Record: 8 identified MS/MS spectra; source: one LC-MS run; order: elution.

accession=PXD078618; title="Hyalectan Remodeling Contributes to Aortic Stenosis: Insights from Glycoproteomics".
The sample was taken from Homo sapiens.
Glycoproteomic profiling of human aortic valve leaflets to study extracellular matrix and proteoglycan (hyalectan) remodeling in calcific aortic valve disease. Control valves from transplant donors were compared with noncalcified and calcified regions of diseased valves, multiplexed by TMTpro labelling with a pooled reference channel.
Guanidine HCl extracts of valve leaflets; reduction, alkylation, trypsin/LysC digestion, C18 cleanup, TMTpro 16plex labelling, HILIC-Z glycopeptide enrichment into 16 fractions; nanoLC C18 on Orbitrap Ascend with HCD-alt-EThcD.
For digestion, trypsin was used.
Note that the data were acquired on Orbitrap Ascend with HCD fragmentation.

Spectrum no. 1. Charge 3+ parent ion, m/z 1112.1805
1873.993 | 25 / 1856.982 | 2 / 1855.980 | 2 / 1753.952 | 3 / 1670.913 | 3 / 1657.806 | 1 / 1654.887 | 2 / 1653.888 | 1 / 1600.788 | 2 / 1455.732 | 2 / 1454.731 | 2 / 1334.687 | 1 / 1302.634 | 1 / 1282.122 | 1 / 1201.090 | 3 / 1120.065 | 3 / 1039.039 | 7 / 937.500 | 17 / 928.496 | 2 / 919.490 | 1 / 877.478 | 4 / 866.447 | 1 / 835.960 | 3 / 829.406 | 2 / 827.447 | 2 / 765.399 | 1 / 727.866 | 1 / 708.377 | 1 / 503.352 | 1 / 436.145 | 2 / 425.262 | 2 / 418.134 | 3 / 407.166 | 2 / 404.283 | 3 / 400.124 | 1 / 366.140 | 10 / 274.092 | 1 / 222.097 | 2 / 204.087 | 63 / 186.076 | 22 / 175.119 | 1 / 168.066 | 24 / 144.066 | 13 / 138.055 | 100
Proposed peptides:
1. [TMTpro]-VVN[Glycan:HexNAc5Hex4]STTGPGEHLR	probable, 90%
Peak annotations: 138.055 = HexNAc fragment oxonium, 144.066 = HexNAc fragment oxonium, 168.066 = HexNAc-2H2O oxonium, 175.119 = y1, 186.076 = HexNAc-H2O oxonium, 204.087 = HexNAc oxonium, 366.140 = HexHexNAc oxonium, 404.283 = b1, 425.262 = y3, 503.352 = b2, 708.377 = y6, 765.399 = y7, 835.960 = Y0++, 866.447 = y8, 937.500 = Y1++, 1039.039 = Y2++, 1120.065 = Y3++, 1201.090 = Y4++, 1282.122 = Y5++, 1670.913 = Y0, 1873.993 = Y1

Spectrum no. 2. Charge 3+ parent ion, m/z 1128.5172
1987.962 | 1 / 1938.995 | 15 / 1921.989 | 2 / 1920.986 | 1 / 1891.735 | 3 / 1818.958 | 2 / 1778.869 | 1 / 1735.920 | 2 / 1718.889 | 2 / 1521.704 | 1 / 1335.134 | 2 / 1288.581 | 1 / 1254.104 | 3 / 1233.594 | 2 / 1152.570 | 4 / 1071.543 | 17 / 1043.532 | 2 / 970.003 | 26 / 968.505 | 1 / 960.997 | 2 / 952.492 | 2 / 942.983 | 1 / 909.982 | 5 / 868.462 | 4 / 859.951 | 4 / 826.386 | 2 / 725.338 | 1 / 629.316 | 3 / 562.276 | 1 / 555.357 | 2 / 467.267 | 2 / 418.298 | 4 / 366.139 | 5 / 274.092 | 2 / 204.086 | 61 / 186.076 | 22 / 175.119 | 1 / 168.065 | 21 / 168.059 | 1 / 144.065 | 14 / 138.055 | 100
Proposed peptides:
1. [TMTpro]-IHQNITYQVC[Carbamidomethyl]R carrying about 1648 Da of N-glycan of unsettled composition	probable, 90%
Peak annotations: 138.055 = HexNAc fragment oxonium, 144.065 = HexNAc fragment oxonium, 168.065 = HexNAc-2H2O oxonium, 175.119 = y1, 186.076 = HexNAc-H2O oxonium, 204.086 = HexNAc oxonium, 366.139 = HexHexNAc oxonium, 418.298 = b1, 555.357 = b2, 562.276 = y4, 725.338 = y5, 826.386 = y6, 868.462 = Y0++, 970.003 = Y1++, 1071.543 = Y2++, 1152.570 = Y3++, 1233.594 = Y4++, 1735.920 = Y0, 1938.995 = Y1

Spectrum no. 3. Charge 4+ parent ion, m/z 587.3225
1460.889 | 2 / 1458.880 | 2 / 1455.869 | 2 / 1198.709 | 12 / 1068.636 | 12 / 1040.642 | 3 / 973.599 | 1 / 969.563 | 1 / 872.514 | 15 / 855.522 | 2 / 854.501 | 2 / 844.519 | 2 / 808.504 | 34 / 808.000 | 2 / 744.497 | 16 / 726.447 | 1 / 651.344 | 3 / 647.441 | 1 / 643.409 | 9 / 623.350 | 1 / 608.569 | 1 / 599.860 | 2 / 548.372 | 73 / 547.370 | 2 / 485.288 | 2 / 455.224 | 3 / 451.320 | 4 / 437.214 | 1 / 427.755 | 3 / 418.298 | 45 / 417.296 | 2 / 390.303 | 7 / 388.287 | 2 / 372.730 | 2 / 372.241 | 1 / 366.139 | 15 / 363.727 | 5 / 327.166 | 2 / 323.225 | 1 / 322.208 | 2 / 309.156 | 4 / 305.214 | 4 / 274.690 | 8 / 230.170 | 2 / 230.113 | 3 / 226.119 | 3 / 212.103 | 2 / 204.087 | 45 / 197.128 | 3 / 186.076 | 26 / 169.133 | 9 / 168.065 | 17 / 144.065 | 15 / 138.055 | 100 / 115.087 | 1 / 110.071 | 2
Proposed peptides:
1. [TMTpro]-IPQT[Glycan:O-HexNAc2Hex2]QPVPK[TMTpro]	probable, 90%
Peak annotations: 138.055 = HexNAc fragment oxonium, 144.065 = HexNAc fragment oxonium, 168.065 = HexNAc-2H2O oxonium, 169.133 = int(PV-CO), 186.076 = HexNAc-H2O oxonium, 197.128 = int(PV), 204.087 = HexNAc oxonium, 212.103 = int(QT-H2O), 226.119 = int(PQ), 230.113 = int(QT), 274.690 = y2++, 305.214 = whole tag, 309.156 = int(PQT-H2O), 327.166 = int(PQT), 366.139 = HexHexNAc oxonium, 390.303 = a1, 418.298 = b1, 451.320 = y1, 455.224 = int(PQTQ), 548.372 = y2, 599.860 = y8++, 643.409 = b3, 647.441 = y3, 651.344 = int(PQTQPV), 726.447 = b4-H2O, 744.497 = y4, 808.504 = Y0++, 844.519 = a5, 854.501 = b5-H2O, 855.522 = y5-NH3, 872.514 = b5, 969.563 = b6, 973.599 = y6, 1040.642 = a7, 1068.636 = b7, 1198.709 = y8

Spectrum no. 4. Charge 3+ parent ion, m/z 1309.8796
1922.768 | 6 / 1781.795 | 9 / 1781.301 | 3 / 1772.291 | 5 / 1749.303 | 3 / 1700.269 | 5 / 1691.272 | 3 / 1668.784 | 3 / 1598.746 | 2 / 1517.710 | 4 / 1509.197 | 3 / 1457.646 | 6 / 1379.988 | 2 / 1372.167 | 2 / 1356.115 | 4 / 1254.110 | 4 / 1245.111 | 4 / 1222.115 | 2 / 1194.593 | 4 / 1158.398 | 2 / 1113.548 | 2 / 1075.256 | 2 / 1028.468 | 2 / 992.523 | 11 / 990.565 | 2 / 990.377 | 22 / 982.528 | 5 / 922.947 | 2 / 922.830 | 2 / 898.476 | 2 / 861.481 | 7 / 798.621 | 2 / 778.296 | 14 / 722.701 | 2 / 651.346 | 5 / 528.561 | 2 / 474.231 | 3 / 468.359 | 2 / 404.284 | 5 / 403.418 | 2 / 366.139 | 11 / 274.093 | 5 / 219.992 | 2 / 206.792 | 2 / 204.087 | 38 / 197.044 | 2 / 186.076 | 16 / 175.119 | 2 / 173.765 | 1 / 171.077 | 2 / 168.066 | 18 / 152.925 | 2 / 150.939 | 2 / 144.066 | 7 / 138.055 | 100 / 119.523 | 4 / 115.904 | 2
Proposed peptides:
1. [TMTpro]-VSC[Carbamidomethyl]PIMPC[Carbamidomethyl]SN[Glycan:HexNAc2Hex5]ATVPDGEC[Carbamidomethyl]C[Carbamidomethyl]PR	probable, 90%
Peak annotations: 138.055 = HexNAc fragment oxonium, 144.066 = HexNAc fragment oxonium, 168.066 = HexNAc-2H2O oxonium, 175.119 = y1, 186.076 = HexNAc-H2O oxonium, 204.087 = HexNAc oxonium, 366.139 = HexHexNAc oxonium, 404.284 = b1, 651.346 = b3, 778.296 = y6, 861.481 = b5, 990.377 = y8, 992.523 = b6, 1356.115 = Y0++, 1457.646 = Y1++

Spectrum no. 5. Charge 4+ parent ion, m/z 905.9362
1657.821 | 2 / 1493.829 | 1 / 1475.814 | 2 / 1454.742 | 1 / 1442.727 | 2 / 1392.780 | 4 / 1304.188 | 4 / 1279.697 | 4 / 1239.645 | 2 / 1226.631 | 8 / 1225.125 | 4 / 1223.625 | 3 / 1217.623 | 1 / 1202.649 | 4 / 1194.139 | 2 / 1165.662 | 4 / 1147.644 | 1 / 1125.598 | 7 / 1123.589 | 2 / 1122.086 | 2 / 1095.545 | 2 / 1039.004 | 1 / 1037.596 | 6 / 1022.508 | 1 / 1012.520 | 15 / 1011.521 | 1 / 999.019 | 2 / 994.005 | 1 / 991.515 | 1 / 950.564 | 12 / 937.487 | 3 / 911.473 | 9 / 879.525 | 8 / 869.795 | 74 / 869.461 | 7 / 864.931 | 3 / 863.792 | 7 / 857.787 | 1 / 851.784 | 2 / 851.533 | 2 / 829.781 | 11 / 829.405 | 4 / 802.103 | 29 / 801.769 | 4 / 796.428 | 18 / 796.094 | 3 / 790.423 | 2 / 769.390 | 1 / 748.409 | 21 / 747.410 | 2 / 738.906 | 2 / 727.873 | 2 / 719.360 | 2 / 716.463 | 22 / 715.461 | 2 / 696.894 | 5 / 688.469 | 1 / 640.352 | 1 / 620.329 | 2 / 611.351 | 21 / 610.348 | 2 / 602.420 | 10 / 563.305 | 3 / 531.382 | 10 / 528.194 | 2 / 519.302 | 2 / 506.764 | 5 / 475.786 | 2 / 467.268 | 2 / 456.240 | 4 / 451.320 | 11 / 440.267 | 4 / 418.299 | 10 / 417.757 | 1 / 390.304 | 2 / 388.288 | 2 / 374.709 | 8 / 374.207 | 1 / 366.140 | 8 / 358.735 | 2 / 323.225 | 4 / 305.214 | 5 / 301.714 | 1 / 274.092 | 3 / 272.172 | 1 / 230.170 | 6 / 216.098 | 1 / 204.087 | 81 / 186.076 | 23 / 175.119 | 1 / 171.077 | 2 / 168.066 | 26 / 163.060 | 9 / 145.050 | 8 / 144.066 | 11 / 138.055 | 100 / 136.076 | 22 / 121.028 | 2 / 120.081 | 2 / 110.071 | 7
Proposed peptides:
1. [TMTpro]-LLANYASQN[Glycan:HexNAc2Hex5]ITYHC[Carbamidomethyl]K[TMTpro]	probable, 90%
Peak annotations: 110.071 = Imm-H, 136.076 = Imm-Y, 138.055 = HexNAc fragment oxonium, 144.066 = HexNAc fragment oxonium, 168.066 = HexNAc-2H2O oxonium, 186.076 = HexNAc-H2O oxonium, 204.087 = HexNAc oxonium, 216.098 = int(SQ), 305.214 = whole tag, 366.140 = HexHexNAc oxonium, 374.709 = y3++, 390.304 = a1, 418.299 = b1, 451.320 = y1, 456.240 = y4++, 506.764 = y5++, 528.194 = Hex2HexNAc oxonium, 531.382 = b2, 563.305 = y6++, 602.420 = b3, 611.351 = y2, 620.329 = y7++, 688.469 = a4, 716.463 = b4, 719.360 = y9-NH3++, 727.873 = y9++, 748.409 = y3, 802.103 = Y0+++, 851.533 = a5, 869.795 = Y1+++, 879.525 = b5, 911.473 = y4, 937.487 = Y2+++, 950.564 = b6, 991.515 = Y3+++, 994.005 = y14++, 1012.520 = y5, 1037.596 = b7, 1125.598 = y6, 1147.644 = b8-H2O, 1165.662 = b8, 1202.649 = Y0++, 1239.645 = y7, 1279.697 = b9, 1304.188 = Y1++, 1392.780 = b10, 1454.742 = y9, 1475.814 = b11-H2O, 1493.829 = b11

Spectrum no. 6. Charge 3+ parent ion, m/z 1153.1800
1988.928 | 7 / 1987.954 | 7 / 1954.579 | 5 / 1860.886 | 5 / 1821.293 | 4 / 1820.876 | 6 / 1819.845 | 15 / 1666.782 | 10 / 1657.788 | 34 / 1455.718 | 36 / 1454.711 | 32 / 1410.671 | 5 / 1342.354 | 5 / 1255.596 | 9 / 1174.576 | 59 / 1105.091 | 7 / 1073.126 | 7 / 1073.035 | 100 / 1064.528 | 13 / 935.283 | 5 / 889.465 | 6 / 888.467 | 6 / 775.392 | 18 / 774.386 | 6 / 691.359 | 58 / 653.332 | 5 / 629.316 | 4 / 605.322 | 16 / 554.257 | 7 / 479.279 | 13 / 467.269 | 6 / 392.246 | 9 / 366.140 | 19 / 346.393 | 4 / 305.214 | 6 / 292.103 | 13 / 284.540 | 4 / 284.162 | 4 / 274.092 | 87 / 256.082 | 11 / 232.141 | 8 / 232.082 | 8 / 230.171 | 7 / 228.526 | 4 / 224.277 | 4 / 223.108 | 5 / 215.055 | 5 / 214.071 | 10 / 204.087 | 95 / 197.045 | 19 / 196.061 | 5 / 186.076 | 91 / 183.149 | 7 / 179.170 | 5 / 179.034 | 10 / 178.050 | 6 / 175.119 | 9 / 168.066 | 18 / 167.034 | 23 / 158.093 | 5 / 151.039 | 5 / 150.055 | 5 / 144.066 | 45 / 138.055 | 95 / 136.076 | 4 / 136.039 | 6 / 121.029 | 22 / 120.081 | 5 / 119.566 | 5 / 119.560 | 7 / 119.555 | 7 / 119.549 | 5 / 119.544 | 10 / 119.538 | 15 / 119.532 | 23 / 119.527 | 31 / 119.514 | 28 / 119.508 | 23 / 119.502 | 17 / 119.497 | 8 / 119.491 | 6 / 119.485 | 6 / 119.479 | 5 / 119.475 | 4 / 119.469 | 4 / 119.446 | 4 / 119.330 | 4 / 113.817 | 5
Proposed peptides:
1. [TMTpro]-SSPDPTSTLSNTVSYER with O-linked sugar of composition HexNAc2Hex2NeuAc2 (+1312.455 Da); the site is not settled	probable, 90%
Peak annotations: 136.076 = Imm-Y, 138.055 = HexNAc fragment oxonium, 144.066 = HexNAc fragment oxonium, 158.093 = y1-NH3, 168.066 = HexNAc-2H2O oxonium, 175.119 = y1, 186.076 = HexNAc-H2O oxonium, 204.087 = HexNAc oxonium, 274.092 = NeuAc-H2O oxonium, 292.103 = NeuAc oxonium, 305.214 = whole tag, 366.140 = HexHexNAc oxonium, 392.246 = b1, 479.279 = b2, 554.257 = y4, 653.332 = y5, 691.359 = b4, 889.465 = b6, 1073.035 = Y0++, 1174.576 = Y1++, 1454.711 = y13, 1455.718 = y13 M+1, 1666.782 = y15

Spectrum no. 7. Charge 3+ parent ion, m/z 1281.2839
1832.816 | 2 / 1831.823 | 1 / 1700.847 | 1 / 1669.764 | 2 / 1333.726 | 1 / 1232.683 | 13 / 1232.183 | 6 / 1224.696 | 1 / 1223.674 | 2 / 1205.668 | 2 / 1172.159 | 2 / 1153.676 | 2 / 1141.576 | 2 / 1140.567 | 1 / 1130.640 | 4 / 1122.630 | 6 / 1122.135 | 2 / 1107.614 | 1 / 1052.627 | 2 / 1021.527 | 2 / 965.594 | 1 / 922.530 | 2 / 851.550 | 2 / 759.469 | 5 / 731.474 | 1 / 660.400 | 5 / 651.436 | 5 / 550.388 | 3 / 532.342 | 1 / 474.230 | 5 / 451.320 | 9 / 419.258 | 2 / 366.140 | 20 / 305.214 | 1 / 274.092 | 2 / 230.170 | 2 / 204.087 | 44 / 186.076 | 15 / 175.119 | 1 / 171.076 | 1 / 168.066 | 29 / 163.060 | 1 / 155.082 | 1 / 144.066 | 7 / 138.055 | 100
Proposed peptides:
1. [TMTpro]-NLQVYN[Glycan:HexNAc3Hex6]ATSNSLTVK[TMTpro]	probable, 90%
Peak annotations: 138.055 = HexNAc fragment oxonium, 144.066 = HexNAc fragment oxonium, 168.066 = HexNAc-2H2O oxonium, 186.076 = HexNAc-H2O oxonium, 204.087 = HexNAc oxonium, 305.214 = whole tag, 366.140 = HexHexNAc oxonium, 419.258 = b1, 451.320 = y1, 532.342 = b2, 550.388 = y2, 651.436 = y3, 660.400 = b3, 731.474 = a4, 759.469 = b4, 851.550 = y5, 922.530 = b5, 965.594 = y6, 1052.627 = y7, 1107.614 = b7, 1130.640 = Y0++, 1153.676 = y8, 1232.183 = Y1++, 1232.683 = Y1++ M+1, 1333.726 = Y2++

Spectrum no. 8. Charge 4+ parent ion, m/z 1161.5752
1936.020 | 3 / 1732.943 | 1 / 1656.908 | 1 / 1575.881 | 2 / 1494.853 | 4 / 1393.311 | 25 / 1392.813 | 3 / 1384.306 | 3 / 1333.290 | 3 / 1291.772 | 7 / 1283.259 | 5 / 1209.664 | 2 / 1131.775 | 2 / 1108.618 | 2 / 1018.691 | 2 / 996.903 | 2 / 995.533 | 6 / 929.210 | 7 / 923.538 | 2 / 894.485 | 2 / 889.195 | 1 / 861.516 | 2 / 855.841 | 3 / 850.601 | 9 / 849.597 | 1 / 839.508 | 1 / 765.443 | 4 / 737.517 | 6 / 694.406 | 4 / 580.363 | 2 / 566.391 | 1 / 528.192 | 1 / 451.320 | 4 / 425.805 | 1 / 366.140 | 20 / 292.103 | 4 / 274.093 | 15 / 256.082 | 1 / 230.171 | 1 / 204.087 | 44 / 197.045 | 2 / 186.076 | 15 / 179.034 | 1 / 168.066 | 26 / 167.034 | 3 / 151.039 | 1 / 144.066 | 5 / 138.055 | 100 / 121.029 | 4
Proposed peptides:
1. [TMTpro]-K[TMTpro]IPAINQTITEANEK[TMTpro] with an N-glycan of about 2061 Da, composition not settled	probable, 90%
Peak annotations: 138.055 = HexNAc fragment oxonium, 144.066 = HexNAc fragment oxonium, 168.066 = HexNAc-2H2O oxonium, 186.076 = HexNAc-H2O oxonium, 204.087 = HexNAc oxonium, 366.140 = HexHexNAc oxonium, 425.805 = b2++, 451.320 = y1, 528.192 = Hex2HexNAc oxonium, 566.391 = b5++, 580.363 = y2, 694.406 = y3, 737.517 = b1, 765.443 = y4, 850.601 = b2, 861.516 = Y0+++, 894.485 = y5, 929.210 = Y1+++, 995.533 = y6, 996.903 = Y2+++, 1018.691 = b4, 1108.618 = y7, 1131.775 = b5, 1209.664 = y8, 1291.772 = Y0++, 1393.311 = Y1++, 1494.853 = Y2++, 1575.881 = Y3++, 1656.908 = Y4++, 1732.943 = y13